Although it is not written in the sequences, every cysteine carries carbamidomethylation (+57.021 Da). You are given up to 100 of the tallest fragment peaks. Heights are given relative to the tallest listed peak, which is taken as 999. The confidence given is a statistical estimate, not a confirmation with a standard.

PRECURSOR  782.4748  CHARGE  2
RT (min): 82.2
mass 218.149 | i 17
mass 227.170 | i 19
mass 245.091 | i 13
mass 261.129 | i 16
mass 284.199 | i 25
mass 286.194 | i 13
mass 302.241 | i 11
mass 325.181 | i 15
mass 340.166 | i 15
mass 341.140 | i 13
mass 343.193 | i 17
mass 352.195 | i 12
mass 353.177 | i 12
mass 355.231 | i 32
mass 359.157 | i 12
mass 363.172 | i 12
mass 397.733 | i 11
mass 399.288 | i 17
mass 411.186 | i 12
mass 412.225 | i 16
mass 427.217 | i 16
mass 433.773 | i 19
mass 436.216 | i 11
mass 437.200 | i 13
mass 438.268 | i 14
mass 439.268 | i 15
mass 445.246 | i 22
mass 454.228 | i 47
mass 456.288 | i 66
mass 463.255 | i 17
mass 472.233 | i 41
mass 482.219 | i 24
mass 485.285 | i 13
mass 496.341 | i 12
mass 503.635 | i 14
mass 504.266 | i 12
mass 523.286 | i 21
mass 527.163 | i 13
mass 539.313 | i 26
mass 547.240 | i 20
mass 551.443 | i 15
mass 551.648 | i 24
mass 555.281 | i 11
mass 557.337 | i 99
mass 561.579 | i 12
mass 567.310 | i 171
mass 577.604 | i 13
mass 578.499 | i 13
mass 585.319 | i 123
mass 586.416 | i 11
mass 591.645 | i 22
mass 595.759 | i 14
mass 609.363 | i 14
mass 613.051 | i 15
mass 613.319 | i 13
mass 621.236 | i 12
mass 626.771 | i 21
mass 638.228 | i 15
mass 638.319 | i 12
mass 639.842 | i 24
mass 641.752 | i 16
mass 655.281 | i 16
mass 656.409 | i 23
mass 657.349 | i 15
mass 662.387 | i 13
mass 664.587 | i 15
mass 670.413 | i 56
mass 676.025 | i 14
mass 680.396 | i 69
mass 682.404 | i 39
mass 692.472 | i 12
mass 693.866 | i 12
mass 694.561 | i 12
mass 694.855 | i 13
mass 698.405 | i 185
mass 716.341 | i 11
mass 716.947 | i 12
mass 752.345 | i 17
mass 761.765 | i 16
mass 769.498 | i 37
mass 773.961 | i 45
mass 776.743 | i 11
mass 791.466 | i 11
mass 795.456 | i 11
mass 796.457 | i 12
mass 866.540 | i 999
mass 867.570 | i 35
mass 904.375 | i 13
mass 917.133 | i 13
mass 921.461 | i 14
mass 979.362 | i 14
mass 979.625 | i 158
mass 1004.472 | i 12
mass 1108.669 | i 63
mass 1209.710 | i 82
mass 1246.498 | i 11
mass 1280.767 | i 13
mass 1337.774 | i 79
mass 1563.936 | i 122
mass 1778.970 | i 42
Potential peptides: {"LLGATELPIVTPALR": "99%"}
Modifications: none | Molecular formula: C72H126N18O20 | Calculated mass: 1562.9396 Da | Mass error: -2.9 ppm | From protein: Importin subunit alpha (KPNA2, Q3SYV6) | Position in protein: 301-315 | Taxon: Bos taurus | Observed mass: 1562.935 Da | Residues the ladder does not order: P12-R15
Annotated peaks: 284.199 [b3], 343.193 [int. LGAT], 355.231 [b4], 359.157 [int. GATE], 433.773 [y8 2+], 438.268 [b5-H2O], 439.268 [y4-NH3], 456.288 [b5], 557.337 [y5], 567.310 [b6-H2O], 585.319 [b6], 656.409 [y6], 670.413 [a7], 680.396 [b7-H2O], 698.405 [b7], 769.498 [y7], 773.961 [precursor-NH3 2+], 795.456 [b8], 796.457 [b8 iso1], 866.540 [y8], 979.625 [y9], 1108.669 [b11], 1209.710 [y11], 1280.767 [y12], 1337.774 [y13], 1563.936 [precursor]

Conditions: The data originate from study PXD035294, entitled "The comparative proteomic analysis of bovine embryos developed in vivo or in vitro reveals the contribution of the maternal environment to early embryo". The specimen is from Bos taurus. Digestion protease: trypsin. Spectrometer: timsTOF.